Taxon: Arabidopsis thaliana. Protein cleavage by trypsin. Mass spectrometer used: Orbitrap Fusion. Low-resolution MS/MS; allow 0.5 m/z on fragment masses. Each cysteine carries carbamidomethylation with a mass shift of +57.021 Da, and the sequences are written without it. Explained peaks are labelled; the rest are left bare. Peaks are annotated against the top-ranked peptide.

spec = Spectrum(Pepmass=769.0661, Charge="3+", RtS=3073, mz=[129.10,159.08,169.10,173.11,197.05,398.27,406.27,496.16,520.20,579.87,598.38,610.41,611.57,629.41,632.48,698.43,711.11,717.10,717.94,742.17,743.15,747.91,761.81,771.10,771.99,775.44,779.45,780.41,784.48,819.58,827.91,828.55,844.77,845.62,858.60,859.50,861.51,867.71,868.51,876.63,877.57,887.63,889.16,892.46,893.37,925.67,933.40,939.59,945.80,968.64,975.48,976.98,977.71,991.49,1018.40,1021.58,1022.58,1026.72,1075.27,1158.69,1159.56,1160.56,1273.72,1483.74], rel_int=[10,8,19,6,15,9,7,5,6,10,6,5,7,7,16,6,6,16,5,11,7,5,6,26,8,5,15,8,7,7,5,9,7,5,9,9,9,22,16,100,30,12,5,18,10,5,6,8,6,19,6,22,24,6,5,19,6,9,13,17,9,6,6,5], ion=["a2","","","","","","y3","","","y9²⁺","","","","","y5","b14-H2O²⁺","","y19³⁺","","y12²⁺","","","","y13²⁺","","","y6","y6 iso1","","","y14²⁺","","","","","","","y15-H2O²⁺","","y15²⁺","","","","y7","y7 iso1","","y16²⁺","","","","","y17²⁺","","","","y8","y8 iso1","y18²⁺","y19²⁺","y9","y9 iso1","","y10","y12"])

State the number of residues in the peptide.
21 residues in total.

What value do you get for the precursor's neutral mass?
That works out to 2304.176 Da: (m/z − 1.00728) × 3.

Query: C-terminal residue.
Residue: arginine (R).

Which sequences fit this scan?
GVPVSNPNGPLDHELFLLCAR, probability 99%